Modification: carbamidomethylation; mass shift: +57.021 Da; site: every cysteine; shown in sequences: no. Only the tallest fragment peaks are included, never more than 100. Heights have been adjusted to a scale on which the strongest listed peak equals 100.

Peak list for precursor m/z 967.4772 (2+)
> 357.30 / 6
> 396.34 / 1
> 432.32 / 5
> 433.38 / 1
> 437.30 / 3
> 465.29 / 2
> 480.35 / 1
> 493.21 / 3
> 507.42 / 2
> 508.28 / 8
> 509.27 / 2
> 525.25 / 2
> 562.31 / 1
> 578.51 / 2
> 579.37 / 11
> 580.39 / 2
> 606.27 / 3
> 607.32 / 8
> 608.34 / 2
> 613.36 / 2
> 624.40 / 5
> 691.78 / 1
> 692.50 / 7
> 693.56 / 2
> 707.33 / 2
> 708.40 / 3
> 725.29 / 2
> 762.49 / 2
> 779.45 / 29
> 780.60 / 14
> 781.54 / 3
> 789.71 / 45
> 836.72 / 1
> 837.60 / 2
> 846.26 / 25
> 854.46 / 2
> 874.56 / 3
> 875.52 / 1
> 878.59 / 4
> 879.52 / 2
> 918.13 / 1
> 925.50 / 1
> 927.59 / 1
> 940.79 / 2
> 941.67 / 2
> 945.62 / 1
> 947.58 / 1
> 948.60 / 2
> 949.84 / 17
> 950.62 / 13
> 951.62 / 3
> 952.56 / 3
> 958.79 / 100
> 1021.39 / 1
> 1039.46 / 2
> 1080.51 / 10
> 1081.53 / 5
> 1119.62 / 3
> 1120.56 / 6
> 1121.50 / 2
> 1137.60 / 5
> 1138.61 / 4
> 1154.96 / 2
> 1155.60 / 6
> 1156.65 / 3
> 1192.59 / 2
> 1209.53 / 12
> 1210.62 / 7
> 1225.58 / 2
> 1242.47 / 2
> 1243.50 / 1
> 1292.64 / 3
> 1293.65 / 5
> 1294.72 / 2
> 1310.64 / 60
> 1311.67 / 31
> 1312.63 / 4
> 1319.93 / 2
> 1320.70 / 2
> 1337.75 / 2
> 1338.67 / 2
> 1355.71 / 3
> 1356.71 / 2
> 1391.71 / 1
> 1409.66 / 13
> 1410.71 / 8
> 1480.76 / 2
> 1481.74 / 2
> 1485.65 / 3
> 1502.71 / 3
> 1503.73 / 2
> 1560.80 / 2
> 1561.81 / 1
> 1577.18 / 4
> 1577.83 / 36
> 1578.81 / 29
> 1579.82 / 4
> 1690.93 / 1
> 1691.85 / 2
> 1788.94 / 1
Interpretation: QDLPAVTEDSVSLFNGNK [almost certain, 99%]
PTMs: none
Calculated monoisotopic mass: 1932.9429 Da
Intensity explained: 81%
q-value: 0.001
Protein match: Outer surface protein B (ospB, P17739)
Organism: Borreliella burgdorferi
Neutral mass: 1932.940 Da
Residues whose order the peaks leave open: Q1-D2, P4-A5, D9-S10, N15-K18
Fragment assignments:
ion	m/z
b3	357.30
y4	432.32
y4 isotope	433.38
b4-NH3	437.30
b5-H2O	507.42
b5-NH3	508.28
b5-NH3 isotope	509.27
y5	579.37
y5 isotope	580.39
b6-H2O	606.27
b6-NH3	607.32
b6-NH3 isotope	608.34
b6	624.40
y6	692.50
y6 isotope	693.56
b7-NH3	708.40
y7	779.45
y7 isotope	780.60
y15++	789.71
y16++	846.26
b8	854.46
y8	878.59
y8 isotope	879.52
y9-NH3	948.60
p-H2O++	958.79
y10	1080.51
y10 isotope	1081.53
b11-H2O	1137.60
b11	1155.60
b11 isotope	1156.65
y11	1209.53
y11 isotope	1210.62
b12-NH3	1225.58
b12	1242.47
b12 isotope	1243.50
y12-H2O	1292.64
y12-NH3	1293.65
y12-NH3 isotope	1294.72
y12	1310.64
y12 isotope	1311.67
b13	1355.71
b13 isotope	1356.71
y13	1409.66
y13 isotope	1410.71
b14-NH3	1485.65
b14	1502.71
b14 isotope	1503.73
y15-NH3	1560.80
y15-NH3 isotope	1561.81
y15	1577.83
y15 isotope	1578.81

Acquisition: Organism: Borreliella burgdorferi. Recorded for this sample: run type: fraction series; strain: B31-5A4; material: cell lysate; medium: BSK-II medium; extract: glycerol gradient 10-40% fraction; fraction: fraction 1. The protease here was trypsin. How were the spectra acquired? On LTQ Orbitrap Velos, using CID. MS2 resolution: low (0.5 m/z tolerance).